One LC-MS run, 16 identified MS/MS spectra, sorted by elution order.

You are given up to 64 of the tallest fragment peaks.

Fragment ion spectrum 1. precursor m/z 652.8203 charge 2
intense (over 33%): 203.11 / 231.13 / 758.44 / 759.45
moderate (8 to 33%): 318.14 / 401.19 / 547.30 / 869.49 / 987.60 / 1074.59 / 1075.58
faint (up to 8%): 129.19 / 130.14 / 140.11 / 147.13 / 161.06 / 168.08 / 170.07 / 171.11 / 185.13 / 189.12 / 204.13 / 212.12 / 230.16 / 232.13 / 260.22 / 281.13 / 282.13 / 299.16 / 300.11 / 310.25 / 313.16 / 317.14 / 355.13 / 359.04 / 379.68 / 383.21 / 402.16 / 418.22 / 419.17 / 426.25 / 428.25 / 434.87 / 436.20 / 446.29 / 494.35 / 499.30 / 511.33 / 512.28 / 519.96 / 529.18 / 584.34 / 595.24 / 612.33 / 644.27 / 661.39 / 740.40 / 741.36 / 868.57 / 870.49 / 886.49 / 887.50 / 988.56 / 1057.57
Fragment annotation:
* 147.13 = y1
* 260.22 = y2
* 446.29 = y4
* 661.39 = y6
* 758.44 = y7
* 886.49 = y8
* 987.60 = y9
* 494.35 = y9++
* 1074.59 = y10
* 231.13 = b2
* 318.14 = b3
* 419.17 = b4
* 129.19 = y1-H2O
* 428.25 = y4-H2O
* 868.57 = y8-H2O
* 869.49 = y8-NH3
* 1057.57 = y10-NH3
* 300.11 = b3-H2O
* 401.19 = b4-H2O
* 203.11 = a2
* 547.30 = b5 or y5
* 402.16 = b4-H2O M+1
* 759.45 = y7 M+1
* 870.49 = y8-NH3 M+1
* 887.50 = y8 M+1
* 988.56 = y9 M+1
* 1075.58 = y10 M+1
First choice: TESTQPNTGELK
Assignment confidence: near certain
Formula: C53H89N15O23
Mass error: +0.4 ppm
Protein: Peptidase S1 and S6 chymotrypsin/Hap (Ccel_1890, B8I395)
Location: 182-193

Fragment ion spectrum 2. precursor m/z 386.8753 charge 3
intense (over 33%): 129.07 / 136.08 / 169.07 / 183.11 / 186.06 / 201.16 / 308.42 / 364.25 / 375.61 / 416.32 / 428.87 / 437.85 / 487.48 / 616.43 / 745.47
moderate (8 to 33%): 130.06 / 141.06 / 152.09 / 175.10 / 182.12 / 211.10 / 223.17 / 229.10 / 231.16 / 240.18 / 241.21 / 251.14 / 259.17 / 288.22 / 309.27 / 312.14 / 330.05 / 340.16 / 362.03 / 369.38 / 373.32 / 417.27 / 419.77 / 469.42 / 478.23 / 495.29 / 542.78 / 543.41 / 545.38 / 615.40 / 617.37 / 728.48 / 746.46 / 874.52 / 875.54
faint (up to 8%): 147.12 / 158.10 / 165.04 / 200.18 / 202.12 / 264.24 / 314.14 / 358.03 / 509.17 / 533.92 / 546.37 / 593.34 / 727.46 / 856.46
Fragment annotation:
* 175.10 = y1
* 288.22 = y2
* 416.32 = y3
* 545.38 = y4
* 616.43 = y5
* 745.47 = y6
* 373.32 = y6++
* 874.52 = y7
* 437.85 = y7++
* 487.48 = y8++
* 186.06 = b2
* 727.46 = y6-H2O
* 856.46 = y7-H2O
* 478.23 = y8-H2O++
* 169.07 = b2-NH3
* 417.27 = y3 M+1
* 546.37 = y4 M+1
* 617.37 = y5 M+1
* 746.46 = y6 M+1
* 875.54 = y7 M+1
First choice: GQVEEAEKIR
Assignment confidence: near certain
Formula: C48H83N15O18
Mass error: +0.0 ppm
Protein: Radical SAM domain protein (Ccel_1045, B8I9E7)
Location: 330-339

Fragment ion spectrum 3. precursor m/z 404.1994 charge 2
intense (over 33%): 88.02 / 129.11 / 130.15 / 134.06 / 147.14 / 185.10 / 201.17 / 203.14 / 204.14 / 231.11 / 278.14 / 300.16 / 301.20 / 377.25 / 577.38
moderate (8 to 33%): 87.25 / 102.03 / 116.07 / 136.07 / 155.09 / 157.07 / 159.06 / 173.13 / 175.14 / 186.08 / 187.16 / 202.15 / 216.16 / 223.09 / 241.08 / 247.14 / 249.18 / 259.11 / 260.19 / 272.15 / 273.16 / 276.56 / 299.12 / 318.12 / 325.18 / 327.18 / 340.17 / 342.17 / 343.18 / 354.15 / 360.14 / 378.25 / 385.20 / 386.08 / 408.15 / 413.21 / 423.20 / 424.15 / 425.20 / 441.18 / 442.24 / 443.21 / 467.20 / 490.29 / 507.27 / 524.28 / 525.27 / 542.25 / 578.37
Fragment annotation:
* 147.14 = y1
* 278.14 = y2
* 377.25 = y3
* 490.29 = y4
* 577.38 = y5
* 231.11 = b2
* 318.12 = b3
* 129.11 = y1-H2O
* 260.19 = y2-H2O
* 300.16 = b3-H2O
* 413.21 = b4-H2O
* 88.02 = a1
* 203.14 = a2
* 378.25 = y3 M+1
* 578.37 = y5 M+1
First choice: DDSIVMK
Assignment confidence: near certain
Formula: C33H58N8O13S
Mass error: -0.2 ppm
Protein: S-layer domain protein (Ccel_0039, B8I3V0)
Location: 230-236

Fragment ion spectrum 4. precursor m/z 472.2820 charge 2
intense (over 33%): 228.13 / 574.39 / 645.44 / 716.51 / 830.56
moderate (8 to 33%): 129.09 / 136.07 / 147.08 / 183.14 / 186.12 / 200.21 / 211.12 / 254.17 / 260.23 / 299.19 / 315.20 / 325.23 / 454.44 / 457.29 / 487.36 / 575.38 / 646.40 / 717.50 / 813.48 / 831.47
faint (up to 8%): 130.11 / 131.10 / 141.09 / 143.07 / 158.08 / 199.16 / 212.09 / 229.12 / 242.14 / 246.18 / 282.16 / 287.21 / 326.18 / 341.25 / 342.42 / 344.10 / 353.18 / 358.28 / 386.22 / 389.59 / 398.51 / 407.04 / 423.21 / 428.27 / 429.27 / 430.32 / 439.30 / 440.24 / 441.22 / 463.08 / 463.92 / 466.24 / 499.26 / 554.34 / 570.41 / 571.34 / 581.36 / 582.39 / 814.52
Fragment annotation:
* 147.08 = y1
* 260.23 = y2
* 430.32 = y4
* 487.36 = y5
* 574.39 = y6
* 645.44 = y7
* 716.51 = y8
* 830.56 = y9
* 228.13 = b2
* 299.19 = b3
* 457.29 = b5
* 571.34 = b7
* 129.09 = y1-H2O
* 813.48 = y9-NH3
* 211.12 = b2-NH3
* 282.16 = b3-NH3
* 353.18 = b4-NH3
* 439.30 = b5-H2O
* 554.34 = b7-NH3
* 200.21 = a2
* 429.27 = a5
* 575.38 = y6 M+1
* 646.40 = y7 M+1
* 717.50 = y8 M+1
* 814.52 = y9-NH3 M+1
* 831.47 = y9 M+1
First choice: INAASGGLIK
Assignment confidence: near certain
Formula: C41H74N12O13
Mass error: -0.4 ppm
Protein: cellulase (Ccel_1207, B8I0I9)
Location: 418-427

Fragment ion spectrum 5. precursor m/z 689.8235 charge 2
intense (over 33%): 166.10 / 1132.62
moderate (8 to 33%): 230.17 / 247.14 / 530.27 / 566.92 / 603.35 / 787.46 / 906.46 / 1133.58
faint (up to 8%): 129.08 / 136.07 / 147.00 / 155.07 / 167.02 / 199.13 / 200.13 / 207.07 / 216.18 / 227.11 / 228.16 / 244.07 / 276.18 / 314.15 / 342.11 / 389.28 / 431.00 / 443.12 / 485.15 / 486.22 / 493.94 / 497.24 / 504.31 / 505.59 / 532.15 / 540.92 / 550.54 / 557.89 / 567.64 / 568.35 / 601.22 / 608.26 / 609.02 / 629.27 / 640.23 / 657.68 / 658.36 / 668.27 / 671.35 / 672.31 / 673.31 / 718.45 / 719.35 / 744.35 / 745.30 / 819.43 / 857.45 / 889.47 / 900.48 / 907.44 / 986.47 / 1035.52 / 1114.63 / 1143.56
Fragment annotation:
* 147.00 = y1
* 276.18 = y2
* 389.28 = y3
* 504.31 = y4
* 603.35 = y5
* 718.45 = y6
* 819.43 = y7
* 906.46 = y8
* 1035.52 = y9
* 1132.62 = y10
* 566.92 = y10++
* 247.14 = b2
* 129.08 = y1-H2O
* 889.47 = y8-NH3
* 1114.63 = y10-H2O
* 230.17 = b2-NH3
* 857.45 = b8-H2O
* 907.44 = y8 M+1
* 1133.58 = y10 M+1
First choice: VM(+15.99)PESTDVDLEK
Assignment confidence: near certain
Formula: C57H95N13O24S
Mass error: -0.7 ppm
Protein: Elongation factor 1-beta (ef1B, F4BUH1)
Location: 10-21

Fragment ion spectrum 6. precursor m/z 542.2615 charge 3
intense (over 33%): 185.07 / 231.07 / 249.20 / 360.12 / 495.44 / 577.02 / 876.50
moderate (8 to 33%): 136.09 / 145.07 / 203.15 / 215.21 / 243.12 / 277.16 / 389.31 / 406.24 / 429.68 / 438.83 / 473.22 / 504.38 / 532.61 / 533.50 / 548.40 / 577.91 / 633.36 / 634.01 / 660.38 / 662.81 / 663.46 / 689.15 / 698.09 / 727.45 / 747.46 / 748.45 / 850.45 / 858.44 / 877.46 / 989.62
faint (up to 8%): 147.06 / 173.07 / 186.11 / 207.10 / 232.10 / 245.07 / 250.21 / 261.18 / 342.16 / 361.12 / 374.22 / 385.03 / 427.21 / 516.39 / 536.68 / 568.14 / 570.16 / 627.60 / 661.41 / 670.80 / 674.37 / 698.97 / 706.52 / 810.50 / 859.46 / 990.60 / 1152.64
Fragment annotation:
* 147.06 = y1
* 261.18 = y2
* 389.31 = y3
* 504.38 = y4
* 660.38 = y6
* 747.46 = y7
* 374.22 = y7++
* 876.50 = y8
* 438.83 = y8++
* 989.62 = y9
* 495.44 = y9++
* 1152.64 = y10
* 577.02 = y10++
* 633.36 = y11++
* 698.09 = y12++
* 231.07 = b2
* 360.12 = b3
* 473.22 = b4
* 243.12 = y2-H2O
* 858.44 = y8-H2O
* 689.15 = y12-H2O++
* 342.16 = b3-H2O
* 203.15 = a2
* 136.09 = imm(Y)
* 361.12 = b3 M+1
* 661.41 = y6 M+1
* 748.45 = y7 M+1
* 877.46 = y8 M+1
* 990.60 = y9 M+1
First choice: DDEIYIESGVDKNK
Assignment confidence: near certain
Formula: C69H109N17O28
Mass error: -0.1 ppm
Protein: Preprotein translocase, YajC subunit (Ccel_0531, B8I6M1)
Location: 63-76

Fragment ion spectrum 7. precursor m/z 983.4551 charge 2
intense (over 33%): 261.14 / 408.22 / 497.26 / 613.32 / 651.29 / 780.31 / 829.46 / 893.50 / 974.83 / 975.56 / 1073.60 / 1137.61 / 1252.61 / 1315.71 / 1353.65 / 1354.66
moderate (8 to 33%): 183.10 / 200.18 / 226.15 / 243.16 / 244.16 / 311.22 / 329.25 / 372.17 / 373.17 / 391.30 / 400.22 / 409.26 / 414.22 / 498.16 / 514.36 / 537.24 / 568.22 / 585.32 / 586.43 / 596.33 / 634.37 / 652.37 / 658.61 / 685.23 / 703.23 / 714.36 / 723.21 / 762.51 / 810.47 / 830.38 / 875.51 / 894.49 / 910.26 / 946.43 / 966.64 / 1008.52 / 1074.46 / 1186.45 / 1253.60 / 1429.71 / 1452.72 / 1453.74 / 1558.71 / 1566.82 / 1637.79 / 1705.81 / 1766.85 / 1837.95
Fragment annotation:
* 261.14 = y2
* 408.22 = y3
* 537.24 = y4
* 651.29 = y5
* 780.31 = y6
* 893.50 = y7
* 1008.52 = y8
* 1137.61 = y9
* 1252.61 = y10
* 1353.65 = y11
* 1452.72 = y12
* 1566.82 = y13
* 1637.79 = y14
* 1766.85 = y15
* 1837.95 = y16
* 200.18 = b2
* 329.25 = b3
* 400.22 = b4
* 514.36 = b5
* 613.32 = b6
* 714.36 = b7
* 829.46 = b8
* 1073.60 = b10
* 1186.45 = b11
* 1315.71 = b12
* 658.61 = b12++
* 1429.71 = b13
* 1558.71 = b14
* 1705.81 = b15
* 243.16 = y2-H2O
* 244.16 = y2-NH3
* 391.30 = y3-NH3
* 634.37 = y5-NH3
* 762.51 = y6-H2O
* 810.47 = y14-H2O++
* 183.10 = b2-NH3
* 311.22 = b3-H2O
* 497.26 = b5-NH3
* 596.33 = b6-NH3
* 372.17 = a4
* 585.32 = a6
* 974.83 = parent-H2O++
* 409.26 = y3 M+1
* 498.16 = b5-NH3 M+1
* 652.37 = y5 M+1
* 830.38 = b8 M+1
* 894.49 = y7 M+1
* 1074.46 = b10 M+1
* 1253.60 = y10 M+1
* 1354.66 = y11 M+1
* 1453.74 = y12 M+1
First choice: KAEANVTDEDLENEFNK
Assignment confidence: near certain
Formula: C82H128N22O34
Mass error: -0.3 ppm
Protein: Trigger factor (tig, B8I8F4)
Location: 128-144

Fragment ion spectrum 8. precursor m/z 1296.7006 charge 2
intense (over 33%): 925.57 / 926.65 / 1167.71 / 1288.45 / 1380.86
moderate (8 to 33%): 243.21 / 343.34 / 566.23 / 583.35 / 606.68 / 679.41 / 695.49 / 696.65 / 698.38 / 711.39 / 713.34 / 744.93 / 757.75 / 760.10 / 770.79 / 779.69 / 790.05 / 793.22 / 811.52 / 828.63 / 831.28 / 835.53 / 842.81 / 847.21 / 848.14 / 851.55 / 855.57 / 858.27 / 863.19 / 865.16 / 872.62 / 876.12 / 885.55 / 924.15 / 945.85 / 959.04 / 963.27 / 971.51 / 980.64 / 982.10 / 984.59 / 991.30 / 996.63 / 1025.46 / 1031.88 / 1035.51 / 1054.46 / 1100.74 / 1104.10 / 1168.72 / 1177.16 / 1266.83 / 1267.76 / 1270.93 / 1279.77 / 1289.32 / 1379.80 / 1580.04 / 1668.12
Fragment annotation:
* 343.34 = y3
* 713.34 = y7
* 828.63 = y8
* 925.57 = y9
* 1167.71 = y11
* 1266.83 = y12
* 1379.80 = y13
* 1580.04 = y15
* 583.35 = b5
* 696.65 = b6
* 1668.12 = b15
* 695.49 = y7-H2O
* 811.52 = y8-NH3
* 566.23 = b5-NH3
* 679.41 = b6-NH3
* 779.69 = b7-H2O
* 996.63 = b9-NH3
* 1168.72 = y11 M+1
* 1267.76 = y12 M+1
First choice: QINQVITESTVIVNKPDNGQAPVK
Assignment confidence: very likely
Formula: C112H190N32O38
Mass error: -2.0 ppm
Protein: Peptidase S74 domain-containing protein (Ccel_1519, B8I245)
Location: 532-555

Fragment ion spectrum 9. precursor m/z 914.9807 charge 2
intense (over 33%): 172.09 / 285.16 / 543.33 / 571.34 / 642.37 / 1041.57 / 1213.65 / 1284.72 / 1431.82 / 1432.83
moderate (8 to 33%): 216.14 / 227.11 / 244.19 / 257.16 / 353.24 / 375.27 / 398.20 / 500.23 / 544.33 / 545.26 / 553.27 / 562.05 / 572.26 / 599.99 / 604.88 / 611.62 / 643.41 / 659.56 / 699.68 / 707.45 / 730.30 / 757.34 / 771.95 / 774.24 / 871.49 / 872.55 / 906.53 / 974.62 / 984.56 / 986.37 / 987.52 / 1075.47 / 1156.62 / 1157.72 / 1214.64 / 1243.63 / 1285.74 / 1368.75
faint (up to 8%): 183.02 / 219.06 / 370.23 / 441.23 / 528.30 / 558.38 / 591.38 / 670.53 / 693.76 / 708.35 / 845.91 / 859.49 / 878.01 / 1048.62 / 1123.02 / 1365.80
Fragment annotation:
* 375.27 = y3
* 571.34 = y5
* 642.37 = y6
* 757.34 = y7
* 871.49 = y8
* 984.56 = y9
* 1041.57 = y10
* 1156.62 = y11
* 1213.65 = y12
* 1284.72 = y13
* 1431.82 = y14
* 172.09 = b2
* 285.16 = b3
* 398.20 = b4
* 545.26 = b5
* 244.19 = y2-H2O
* 553.27 = y5-H2O
* 707.45 = y14-H2O++
* 528.30 = b5-NH3
* 257.16 = a3
* 370.23 = a4
* 572.26 = y5 M+1
* 643.41 = y6 M+1
* 872.55 = y8 M+1
* 1214.64 = y12 M+1
* 1285.74 = y13 M+1
* 1432.83 = y14 M+1
First choice: GNLIFAGDGINDAPVLSR
Assignment confidence: near certain
Formula: C80H129N23O26
Mass error: -0.6 ppm
Protein: Cd(2+)-exporting ATPase (Ccel_0234, B8I541)
Location: 502-519

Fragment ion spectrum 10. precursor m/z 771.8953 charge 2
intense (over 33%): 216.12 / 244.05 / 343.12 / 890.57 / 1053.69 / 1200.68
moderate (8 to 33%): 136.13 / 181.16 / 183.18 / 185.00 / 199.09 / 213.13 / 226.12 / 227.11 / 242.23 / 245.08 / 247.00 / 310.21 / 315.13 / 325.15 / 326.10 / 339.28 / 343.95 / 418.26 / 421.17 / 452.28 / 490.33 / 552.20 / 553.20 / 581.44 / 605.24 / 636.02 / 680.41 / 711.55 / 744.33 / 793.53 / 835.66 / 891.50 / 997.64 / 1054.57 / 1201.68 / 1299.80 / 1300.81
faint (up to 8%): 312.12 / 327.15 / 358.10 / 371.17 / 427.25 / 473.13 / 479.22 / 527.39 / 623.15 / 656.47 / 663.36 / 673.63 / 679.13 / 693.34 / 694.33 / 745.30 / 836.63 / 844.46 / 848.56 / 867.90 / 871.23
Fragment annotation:
* 310.21 = y2
* 552.20 = y4
* 680.41 = y5
* 793.53 = y6
* 890.57 = y7
* 1053.69 = y8
* 527.39 = y8++
* 1200.68 = y9
* 1299.80 = y10
* 244.05 = b2
* 343.12 = b3
* 490.33 = b4
* 421.17 = y3-H2O
* 663.36 = y5-NH3
* 226.12 = b2-H2O
* 325.15 = b3-H2O
* 473.13 = b4-NH3
* 216.12 = a2
* 315.13 = a3
* 136.13 = imm(Y)
* 891.50 = y7 M+1
* 1054.57 = y8 M+1
* 1201.68 = y9 M+1
* 1300.81 = y10 M+1
First choice: NEVFYPLQLEYK
Assignment confidence: near certain
Formula: C74H107N15O21
Mass error: -0.4 ppm
Protein: Transcriptional regulator, AraC family (Ccel_1051, B8I9F1)
Location: 106-117

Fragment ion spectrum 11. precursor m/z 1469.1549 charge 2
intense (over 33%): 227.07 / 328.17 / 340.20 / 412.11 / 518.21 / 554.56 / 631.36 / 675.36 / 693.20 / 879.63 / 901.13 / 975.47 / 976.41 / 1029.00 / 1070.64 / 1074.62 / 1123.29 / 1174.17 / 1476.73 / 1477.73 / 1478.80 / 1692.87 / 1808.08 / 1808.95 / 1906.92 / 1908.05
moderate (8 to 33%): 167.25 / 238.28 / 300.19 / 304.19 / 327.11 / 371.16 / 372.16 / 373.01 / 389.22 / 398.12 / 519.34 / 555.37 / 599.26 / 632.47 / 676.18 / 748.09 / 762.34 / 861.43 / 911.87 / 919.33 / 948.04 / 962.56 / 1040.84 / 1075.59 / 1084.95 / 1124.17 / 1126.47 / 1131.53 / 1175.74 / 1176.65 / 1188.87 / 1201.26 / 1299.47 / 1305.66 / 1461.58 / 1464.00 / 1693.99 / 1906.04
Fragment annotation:
* 389.22 = y3
* 518.21 = y4
* 631.36 = y5
* 861.43 = y7
* 975.47 = y8
* 1175.74 = y10
* 1476.73 = y13
* 1906.04 = y17
* 1123.29 = y20++
* 693.20 = b6
* 919.33 = b8
* 1131.53 = b10
* 1461.58 = b13
* 371.16 = y3-H2O
* 1074.62 = y9 or y19++
* 519.34 = y4 M+1
* 1477.73 = y13 M+1
First choice: EMESDTPEIVDSQGDETVNTEIEELK
Assignment confidence: very likely
Formula: C120H193N29O54S
Mass error: -0.5 ppm
Protein: Protein GrpE (grpE, B8I306)
Location: 25-50

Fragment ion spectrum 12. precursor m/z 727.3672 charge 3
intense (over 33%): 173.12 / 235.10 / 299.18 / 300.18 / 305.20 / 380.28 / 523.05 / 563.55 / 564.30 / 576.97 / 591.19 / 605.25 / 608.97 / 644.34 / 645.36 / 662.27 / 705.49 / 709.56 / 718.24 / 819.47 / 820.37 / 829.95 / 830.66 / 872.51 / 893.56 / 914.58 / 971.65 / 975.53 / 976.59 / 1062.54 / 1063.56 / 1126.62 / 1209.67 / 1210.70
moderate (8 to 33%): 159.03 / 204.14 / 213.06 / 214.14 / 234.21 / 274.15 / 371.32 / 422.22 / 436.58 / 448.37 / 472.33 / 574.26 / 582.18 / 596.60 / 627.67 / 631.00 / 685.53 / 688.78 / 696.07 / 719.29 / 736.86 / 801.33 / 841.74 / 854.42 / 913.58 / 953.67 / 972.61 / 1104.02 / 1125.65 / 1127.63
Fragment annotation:
* 234.21 = y2
* 448.37 = y4
* 705.49 = y6
* 819.47 = y7
* 975.53 = y9
* 1062.54 = y10
* 1209.67 = y11
* 605.25 = y11++
* 662.27 = b6
* 872.51 = b8
* 971.65 = b9
* 801.33 = y7-H2O
* 371.32 = b3-H2O
* 574.26 = b5-NH3
* 644.34 = b6-H2O
* 854.42 = b8-H2O
* 214.14 = a2
* 820.37 = y7 M+1
* 972.61 = b9 M+1
* 976.59 = y9 M+1
* 1063.56 = y10 M+1
* 1210.70 = y11 M+1
First choice: QIFSDAPIVFSGVNQEDVSK
Assignment confidence: near certain
Formula: C97H150N24O33
Mass error: +0.0 ppm
Protein: Diguanylate cyclase/phosphodiesterase (Ccel_0626, B8I783)
Location: 130-149

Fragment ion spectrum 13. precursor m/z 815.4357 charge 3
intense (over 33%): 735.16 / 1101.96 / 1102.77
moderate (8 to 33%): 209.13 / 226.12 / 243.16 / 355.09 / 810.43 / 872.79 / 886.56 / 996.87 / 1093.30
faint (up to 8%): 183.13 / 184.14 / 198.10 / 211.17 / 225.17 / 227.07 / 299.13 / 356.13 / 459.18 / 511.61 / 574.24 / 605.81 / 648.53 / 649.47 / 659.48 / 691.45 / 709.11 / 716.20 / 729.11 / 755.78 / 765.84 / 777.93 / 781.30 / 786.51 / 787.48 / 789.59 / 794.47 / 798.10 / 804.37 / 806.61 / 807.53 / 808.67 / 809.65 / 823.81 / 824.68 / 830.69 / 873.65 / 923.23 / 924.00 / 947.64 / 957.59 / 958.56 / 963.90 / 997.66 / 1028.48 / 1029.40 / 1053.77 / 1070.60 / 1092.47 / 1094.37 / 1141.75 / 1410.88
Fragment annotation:
* 574.24 = y5
* 786.51 = y7
* 648.53 = y12++
* 1410.88 = y13
* 872.79 = y16++
* 923.23 = y17++
* 996.87 = y18++
* 1101.96 = y20++
* 735.16 = y20+++
* 243.16 = b2
* 886.56 = b16++
* 225.17 = b2-H2O
* 226.12 = b2-NH3
* 787.48 = y7 M+1
First choice: NKPIFTPHVDTGDHVIVLNAEK
Assignment confidence: near certain
Formula: C110H174N30O33
Mass error: -0.3 ppm
Protein: Large ribosomal subunit protein uL13 (rplM, B8I815)
Location: 40-61

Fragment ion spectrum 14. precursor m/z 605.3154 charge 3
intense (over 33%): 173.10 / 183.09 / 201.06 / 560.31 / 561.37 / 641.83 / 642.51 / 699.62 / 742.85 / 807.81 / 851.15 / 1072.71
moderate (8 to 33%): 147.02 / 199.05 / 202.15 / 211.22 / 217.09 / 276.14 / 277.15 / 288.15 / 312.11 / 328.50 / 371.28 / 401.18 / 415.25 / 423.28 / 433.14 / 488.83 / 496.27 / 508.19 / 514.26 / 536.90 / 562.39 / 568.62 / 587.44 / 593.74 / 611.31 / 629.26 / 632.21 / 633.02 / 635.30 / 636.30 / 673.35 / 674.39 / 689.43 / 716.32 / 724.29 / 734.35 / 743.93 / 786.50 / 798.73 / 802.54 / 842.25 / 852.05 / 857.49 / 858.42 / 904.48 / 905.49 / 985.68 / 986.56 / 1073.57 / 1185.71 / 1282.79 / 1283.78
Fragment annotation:
* 147.02 = y1
* 276.14 = y2
* 423.28 = y3
* 560.31 = y4
* 673.35 = y5
* 786.50 = y6
* 857.49 = y7
* 985.68 = y8
* 1072.71 = y9
* 536.90 = y9++
* 1185.71 = y10
* 593.74 = y10++
* 1282.79 = y11
* 641.83 = y11++
* 699.62 = y12++
* 742.85 = y13++
* 807.81 = y14++
* 851.15 = y15++
* 201.06 = b2
* 629.26 = b6
* 415.25 = b8++
* 183.09 = b2-H2O
* 312.11 = b3-H2O
* 514.26 = b5-H2O
* 611.31 = b6-H2O
* 724.29 = b7-H2O
* 173.10 = a2
* 674.39 = y5 M+1
* 858.42 = y7 M+1
* 986.56 = y8 M+1
* 1073.57 = y9 M+1
First choice: LSESDPLSQALIHFEK
Assignment confidence: near certain
Formula: C81H128N20O27
Mass error: -0.8 ppm
Protein: Restriction endonuclease MspI (Ccel_2866, B8I860)
Location: 279-294

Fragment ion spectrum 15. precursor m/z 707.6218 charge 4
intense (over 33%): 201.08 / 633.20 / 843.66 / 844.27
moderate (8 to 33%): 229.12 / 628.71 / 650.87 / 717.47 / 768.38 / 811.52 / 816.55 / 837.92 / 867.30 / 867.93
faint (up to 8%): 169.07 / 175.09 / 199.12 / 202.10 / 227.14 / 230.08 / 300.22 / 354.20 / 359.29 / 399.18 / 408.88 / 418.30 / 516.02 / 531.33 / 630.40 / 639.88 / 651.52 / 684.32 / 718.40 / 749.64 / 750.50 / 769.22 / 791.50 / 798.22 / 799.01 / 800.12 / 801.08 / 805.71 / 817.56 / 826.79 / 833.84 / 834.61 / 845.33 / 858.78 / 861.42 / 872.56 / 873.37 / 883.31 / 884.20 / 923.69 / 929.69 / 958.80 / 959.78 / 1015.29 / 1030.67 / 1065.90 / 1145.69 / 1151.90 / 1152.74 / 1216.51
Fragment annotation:
* 175.09 = y1
* 418.30 = y3
* 531.33 = y4
* 630.40 = y5
* 717.47 = y6
* 359.29 = y6++
* 816.55 = y7
* 929.69 = y8
* 1030.67 = y9
* 1145.69 = y10
* 958.80 = y17++
* 1015.29 = y18++
* 768.38 = y21+++
* 811.52 = y22+++
* 843.66 = y23+++
* 867.30 = y24+++
* 229.12 = b2
* 300.22 = b3
* 201.08 = a2
* 837.92 = y23-NH3+++ or y23-H2O+++
* 718.40 = y6 M+1
* 817.56 = y7 M+1
First choice: DIAPEGDTLAETNKNLDTIVSVIKDR
Assignment confidence: near certain
Formula: C120H203N33O45
Mass error: -1.1 ppm
Protein: Xylose isomerase (xylA, B8I1T2)
Location: 104-129

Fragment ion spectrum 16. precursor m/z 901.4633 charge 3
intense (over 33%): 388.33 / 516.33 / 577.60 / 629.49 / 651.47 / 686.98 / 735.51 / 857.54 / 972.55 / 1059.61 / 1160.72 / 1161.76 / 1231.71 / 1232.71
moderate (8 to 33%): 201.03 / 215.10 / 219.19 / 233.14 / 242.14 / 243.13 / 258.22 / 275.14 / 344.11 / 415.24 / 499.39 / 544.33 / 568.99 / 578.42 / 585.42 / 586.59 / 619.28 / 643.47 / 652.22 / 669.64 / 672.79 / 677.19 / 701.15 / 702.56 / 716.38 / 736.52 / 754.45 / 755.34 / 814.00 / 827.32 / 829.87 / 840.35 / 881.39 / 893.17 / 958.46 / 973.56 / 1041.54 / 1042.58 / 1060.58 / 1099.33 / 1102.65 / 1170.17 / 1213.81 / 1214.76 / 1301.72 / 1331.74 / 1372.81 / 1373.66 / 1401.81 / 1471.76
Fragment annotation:
* 275.14 = y2
* 388.33 = y3
* 516.33 = y4
* 629.49 = y5
* 857.54 = y7
* 972.55 = y8
* 1059.61 = y9
* 1160.72 = y10
* 1231.71 = y11
* 1401.81 = y13
* 619.28 = b5
* 716.38 = b6
* 415.24 = b7++
* 958.46 = b8
* 1301.72 = b11
* 651.47 = b11++
* 1372.81 = b12
* 686.98 = b12++
* 1471.76 = b13
* 258.22 = y2-NH3
* 499.39 = y4-NH3
* 243.13 = b2-H2O
* 233.14 = a2
* 1041.54 = b9-H2O or y9-H2O
* 1214.76 = b22++ or y11-NH3
* 973.56 = y8 M+1
* 1060.58 = y9 M+1
* 1161.76 = y10 M+1
* 1232.71 = y11 M+1
* 1373.66 = b12 M+1
First choice: FLEDNPLETLEAVATSDDILQIQK
Assignment confidence: near certain
Formula: C119H192N28O43
Mass error: -0.6 ppm
Protein: ATPase associated with various cellular activities AAA_3 (Ccel_1709, B8I2R7)
Location: 190-213

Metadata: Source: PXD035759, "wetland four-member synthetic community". Conditions of this sample: organism: Ruminiclostridium cellulolyticum + Desulfovibrio vulgaris + Methanospirillum hungatei + Methanosaeta concilii; strain: H10 + Hildenborough + JF-1 + GP6; material: cells (quad-culture cell pellet); medium: modified VM medium with 10 g/L cellulose. Digest: trypsin. The peptide ions were fragmented by HCD; the mass spectrometer was LTQ Orbitrap Elite. MS2 resolution: low (0.5 m/z tolerance).